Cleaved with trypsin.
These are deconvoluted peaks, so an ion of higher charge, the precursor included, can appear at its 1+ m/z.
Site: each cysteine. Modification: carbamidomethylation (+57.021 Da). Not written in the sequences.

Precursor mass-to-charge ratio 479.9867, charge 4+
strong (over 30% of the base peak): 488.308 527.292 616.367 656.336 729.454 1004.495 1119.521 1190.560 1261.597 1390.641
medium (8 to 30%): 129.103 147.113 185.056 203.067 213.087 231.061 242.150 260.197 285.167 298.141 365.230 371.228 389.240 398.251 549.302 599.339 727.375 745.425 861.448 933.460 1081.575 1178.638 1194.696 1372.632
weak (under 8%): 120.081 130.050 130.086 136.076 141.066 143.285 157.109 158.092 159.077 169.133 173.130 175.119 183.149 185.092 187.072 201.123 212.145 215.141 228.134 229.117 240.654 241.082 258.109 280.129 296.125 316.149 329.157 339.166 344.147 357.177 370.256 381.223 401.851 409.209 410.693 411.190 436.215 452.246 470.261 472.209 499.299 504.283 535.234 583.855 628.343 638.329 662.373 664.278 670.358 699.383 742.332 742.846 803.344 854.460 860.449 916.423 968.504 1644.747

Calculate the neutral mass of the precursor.
Neutral mass = 4 × (m/z − 1.00728) = 1915.918 Da.

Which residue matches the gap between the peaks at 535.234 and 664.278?
Difference 129.044, in line with glutamate (E) (residue mass 129.043).

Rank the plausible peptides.
RQLEEAADALREECAR [99%]

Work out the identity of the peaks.
1190.560 y10, 1119.521 y9, 1261.597 y11, 1004.495 y8, 656.336 b5, 1390.641 y12, 527.292 b4, 398.251 b3, 727.375 b6, 1372.632 y12-18, 285.167 b2, 933.460 y7, 242.150 internal QL, 175.119 y1, 370.256 a3, 628.343 a5, 159.077 internal AD-28, 664.278 y5, 803.344 y6-17, 499.299 a4, 258.109 internal AAD, 699.383 a6, 381.223 b3-17, 187.072 internal AD, 535.234 y4, 158.092 y1-17, 916.423 y7-17, 638.329 b5-18, 410.693 y6(2+), 157.109 y1-18

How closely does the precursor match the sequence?
Theoretical m/z = 479.9865, thus error = +0.3 ppm.

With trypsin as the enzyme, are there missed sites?
Yes; the enzyme missed 2, after R1 and R11.